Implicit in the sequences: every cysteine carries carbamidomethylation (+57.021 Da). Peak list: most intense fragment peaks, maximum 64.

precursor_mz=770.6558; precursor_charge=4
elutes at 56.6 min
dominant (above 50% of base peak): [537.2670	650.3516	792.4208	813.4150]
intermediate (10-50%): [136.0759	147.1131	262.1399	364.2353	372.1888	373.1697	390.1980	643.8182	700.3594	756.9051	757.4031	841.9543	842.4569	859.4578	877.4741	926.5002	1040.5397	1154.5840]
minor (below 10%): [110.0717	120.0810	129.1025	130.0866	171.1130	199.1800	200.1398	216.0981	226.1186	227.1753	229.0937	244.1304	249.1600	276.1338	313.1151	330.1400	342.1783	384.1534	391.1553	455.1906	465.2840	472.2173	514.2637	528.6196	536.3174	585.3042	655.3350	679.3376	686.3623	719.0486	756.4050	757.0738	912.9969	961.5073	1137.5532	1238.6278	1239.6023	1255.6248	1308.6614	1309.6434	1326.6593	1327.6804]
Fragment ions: 147.11 y1 +K, 262.14 y2 +D, 390.20 y3 +Q, 537.27 y4 +F, 650.35 y5 +I, 813.42 y6 +Y, 926.50 y7 +L, 1040.54 y8 +N, 1154.58 y9 +N, 1255.62 y10 +T, 1326.66 y11 +A, 227.18 b2 +IL, 364.24 b3 +H, 465.28 b4 +T, 536.32 b5 +A, 859.46 b7 +WH, 643.82 b11++, 700.36 b12++ +I, 756.91 b13++ +I, 792.42 b14++ +A, 528.62 b14+++, 841.95 b15++ +V, 877.47 b16++ +A, 913.00 b17++ +A, 756.41 b21+++, 129.10 y1-H2O, 130.09 y1-NH3, 244.13 y2-H2O, 372.19 y3-H2O, 373.17 y3-NH3, 1137.55 y9-NH3, 1308.66 y11-H2O, 1309.64 y11-NH3, 199.18 a2, 171.11 internal AV, 216.10 internal TN, 229.09 internal NN, 276.13 internal FQ, 330.14 internal TNN, 342.18 internal NNL, 110.07 imm H, 120.08 imm F, 136.08 imm Y, 757.40 b13++ M+1, 842.46 b15++ M+1
Peptide: ILHTAWHPSENIIAVAATNNLYIFQDK
ID confidence: 0.99
Next best: none
Modified residues: none
Chemical formula: C142H215N37O40
Calculated mass: 3078.5927 Da
Precursor mass error: +0.5 ppm
Share of listed intensity explained: 88%
Cleavages seen: 21 of 26
Source protein: Serine/threonine-protein phosphatase 2A 55 kDa regulatory subunit B beta isoform (PPP2R2B, Q00005)
Position in protein: 415-441
Precursor neutral mass: 3078.594 Da
Order not shown by the fragments: W6-H7, P8-N11

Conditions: Species: Homo sapiens. The digestion used trypsin. Fragmentation mode: HCD.